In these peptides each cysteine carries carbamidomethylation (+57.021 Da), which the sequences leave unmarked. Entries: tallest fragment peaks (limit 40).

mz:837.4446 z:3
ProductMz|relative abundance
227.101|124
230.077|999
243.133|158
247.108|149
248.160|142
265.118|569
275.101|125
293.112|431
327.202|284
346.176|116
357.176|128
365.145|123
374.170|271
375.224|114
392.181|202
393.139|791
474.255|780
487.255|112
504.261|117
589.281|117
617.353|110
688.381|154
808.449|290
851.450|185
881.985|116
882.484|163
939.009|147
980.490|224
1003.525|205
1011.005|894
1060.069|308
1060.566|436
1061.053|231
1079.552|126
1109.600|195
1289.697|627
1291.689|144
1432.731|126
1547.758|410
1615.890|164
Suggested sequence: EYVLENFPTKPLVEYALEVEK (confidence 99%)
PTMs: none
Intensity explained: 55%
Bond coverage: 14 of 20
Stretches of unproven order: E1-Y2, P8-K10, P11-L12, V19-K21
Identified fragments: y11 = 1289.697; a2 = 265.118; y18²⁺ M+1 = 1060.566; b2 = 293.112; y18²⁺ = 1060.069; y14²⁺ = 808.449; PTK internal = 327.202; b3-H2O = 374.170; y8 = 980.490; y17²⁺ = 1003.525; b3 = 392.181; y19²⁺ = 1109.600; y7 = 851.450; y14 = 1615.890; y15²⁺ M+1 = 882.484; LE internal = 243.133; y6 = 688.381; y16²⁺ = 939.009; LEN internal = 357.176; y9 = 1079.552; b2-H2O = 275.101; y4 = 504.261; FPT internal = 346.176; y15²⁺ = 881.985; y3 = 375.224; b4-H2O = 487.255; y5 = 617.353

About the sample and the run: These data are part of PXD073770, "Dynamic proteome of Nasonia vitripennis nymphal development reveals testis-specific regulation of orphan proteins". The sample was sourced from Nasonia vitripennis. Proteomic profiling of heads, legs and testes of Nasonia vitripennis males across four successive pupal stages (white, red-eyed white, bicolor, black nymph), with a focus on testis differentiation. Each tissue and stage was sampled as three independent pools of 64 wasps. Digestion was done with trypsin. Measurements were performed with Q Exactive HF as the instrument.